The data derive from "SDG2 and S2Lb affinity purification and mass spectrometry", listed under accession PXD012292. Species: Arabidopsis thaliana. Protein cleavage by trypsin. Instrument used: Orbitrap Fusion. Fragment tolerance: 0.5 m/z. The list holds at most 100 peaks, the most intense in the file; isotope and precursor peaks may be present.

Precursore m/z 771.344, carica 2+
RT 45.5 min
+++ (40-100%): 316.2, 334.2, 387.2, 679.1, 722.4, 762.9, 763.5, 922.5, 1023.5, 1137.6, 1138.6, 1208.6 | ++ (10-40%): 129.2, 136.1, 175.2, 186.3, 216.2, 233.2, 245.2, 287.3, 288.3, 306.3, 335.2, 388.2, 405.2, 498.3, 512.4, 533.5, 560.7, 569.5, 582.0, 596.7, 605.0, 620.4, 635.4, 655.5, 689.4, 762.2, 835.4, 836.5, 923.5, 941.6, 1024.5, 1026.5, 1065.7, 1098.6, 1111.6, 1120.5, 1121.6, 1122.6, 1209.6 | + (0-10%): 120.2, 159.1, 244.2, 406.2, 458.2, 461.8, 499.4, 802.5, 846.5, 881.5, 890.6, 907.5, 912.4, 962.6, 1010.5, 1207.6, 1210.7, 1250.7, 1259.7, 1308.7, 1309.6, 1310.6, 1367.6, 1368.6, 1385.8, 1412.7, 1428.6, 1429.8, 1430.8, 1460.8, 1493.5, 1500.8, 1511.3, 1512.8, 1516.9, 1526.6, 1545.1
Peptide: EGGSGSGSGSGSGRSSTK (confidence 98%)
Theoretical neutral mass: 1540.6714 Da; Intensity explained: 24%; Bonds covered: 6 of 17; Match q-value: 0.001; Source protein: C2H2-type domain-containing protein (AXX17_At1g26990, A0A178WA86); Location: 316-333; Species: Arabidopsis thaliana; Residues the ladder does not order: E1-G3, S4-G7, S8-G11, G13-R14, S16-K18
Assignments: a2+ = 159.1; a3+ = 216.2; b3+ = 244.2; y3+ = 335.2; y4-NH3+ = 405.2; y4-NH3+ 13C = 406.2; b6-NH3+ = 458.2; y6+ = 635.4; y7+ = 722.4; prec-H2O++ = 762.2; b12+ = 907.5; y11+ = 1010.5; b14+ = 1120.5; y13-NH3+ = 1137.6; y13-NH3+ 13C = 1138.6; b15+ = 1207.6; a17+ = 1367.6